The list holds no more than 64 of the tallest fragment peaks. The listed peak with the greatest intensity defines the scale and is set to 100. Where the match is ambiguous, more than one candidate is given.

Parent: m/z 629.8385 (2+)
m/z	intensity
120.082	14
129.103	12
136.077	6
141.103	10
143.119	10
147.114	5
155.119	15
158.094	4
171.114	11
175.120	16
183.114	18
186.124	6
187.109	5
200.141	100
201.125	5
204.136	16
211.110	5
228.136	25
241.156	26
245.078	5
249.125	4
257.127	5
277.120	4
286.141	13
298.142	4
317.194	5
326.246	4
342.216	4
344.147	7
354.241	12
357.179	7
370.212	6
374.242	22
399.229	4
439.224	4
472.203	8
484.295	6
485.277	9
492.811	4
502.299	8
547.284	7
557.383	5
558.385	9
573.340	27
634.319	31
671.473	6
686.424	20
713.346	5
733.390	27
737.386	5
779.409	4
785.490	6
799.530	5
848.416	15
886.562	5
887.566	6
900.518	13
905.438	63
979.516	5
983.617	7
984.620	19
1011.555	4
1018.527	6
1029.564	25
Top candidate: (fo)-VLLGDVSTEAAR
Confidence: strong, 85%
Other contenders: other - very weak, 15%
Formula: C53H91N15O20
Calculated mass: 1257.6565 Da
Precursor mass error: +4.7 ppm
Backbone bonds with an ion: 8 of 11
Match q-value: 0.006
Protein: Structure-specific endonuclease subunit SLX4 (SLX4, Q8IY92)
Protein's organism: Homo sapiens
Order not fixed by the main ion series: V1-L2, T8-E9
Explained peaks: 158.094 y1-17; 175.120 y1; 241.156 b2; 286.141 internal LGD; 317.194 y3; 326.246 a3; 354.241 b3; 399.229 internal LLGD; 547.284 y5; 634.319 y6; 733.390 y7; 848.416 y8; 905.438 y9; 1018.527 y10

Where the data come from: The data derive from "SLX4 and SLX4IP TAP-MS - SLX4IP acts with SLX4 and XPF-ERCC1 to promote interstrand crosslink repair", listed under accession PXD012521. organism=Homo sapiens. Sample details: strain: HEK293T; material: cells; treatment: untreated; extract: tandem affinity purification (streptavidin and S-protein beads). Proteins were proteolysed with trypsin. The fragmentation method was HCD, and the measurements were made on Q Exactive.